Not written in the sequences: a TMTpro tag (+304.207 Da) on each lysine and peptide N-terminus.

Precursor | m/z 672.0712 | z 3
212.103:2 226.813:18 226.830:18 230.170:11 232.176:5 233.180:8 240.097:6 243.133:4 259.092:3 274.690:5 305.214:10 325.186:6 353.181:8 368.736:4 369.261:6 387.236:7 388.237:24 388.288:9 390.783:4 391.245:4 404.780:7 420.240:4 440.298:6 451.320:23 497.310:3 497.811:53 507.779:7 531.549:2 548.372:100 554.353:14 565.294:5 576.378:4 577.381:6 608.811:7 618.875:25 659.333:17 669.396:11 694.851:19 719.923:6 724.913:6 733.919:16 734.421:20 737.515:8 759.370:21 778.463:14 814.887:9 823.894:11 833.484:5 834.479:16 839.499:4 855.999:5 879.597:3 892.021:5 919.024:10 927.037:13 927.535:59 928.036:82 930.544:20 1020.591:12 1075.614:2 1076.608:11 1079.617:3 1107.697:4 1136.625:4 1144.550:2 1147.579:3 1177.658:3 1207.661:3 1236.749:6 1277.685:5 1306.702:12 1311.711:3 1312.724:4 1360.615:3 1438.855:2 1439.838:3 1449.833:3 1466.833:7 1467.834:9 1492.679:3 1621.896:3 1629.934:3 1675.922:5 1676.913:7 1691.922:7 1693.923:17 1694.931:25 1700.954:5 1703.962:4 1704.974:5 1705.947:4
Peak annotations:
451.320 y1
548.372 y2
274.690 y2++
778.463 y4
1020.591 y6
1277.685 y9
737.515 b1
369.261 b1++
404.780 b2++
879.597 b3
440.298 b3++
497.811 b4++
1107.697 b5
554.353 b5++
1236.749 b6
618.875 b6++
669.396 b7++
1466.833 b8
733.919 b8++
724.913 b8-H2O++
305.214 cleaved tag
734.421 b8++ isotope
1467.834 b8 isotope
Sequences that fit:
1) KAADLETEPK [secure]
Explained intensity: 37%
Cleavages seen: 9 of 9
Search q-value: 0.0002
Source protein: Uncharacterized protein (Bd0225, Q6MR73)
Protein positions: 580-589
Species: Bdellovibrio bacteriovorus
Neutral mass: 2013.192 Da

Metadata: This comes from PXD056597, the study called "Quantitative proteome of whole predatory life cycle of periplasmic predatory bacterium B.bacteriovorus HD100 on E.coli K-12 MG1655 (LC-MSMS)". Sample source (organism): Bdellovibrio bacteriovorus HD100. Experimental condition: strain: HD100 and K-12 MG1655; material: cell pellet; genotype: wild type; medium: Ca/HEPES buffer. Proteolytic enzyme: trypsin. Instrument = Orbitrap Fusion Lumos.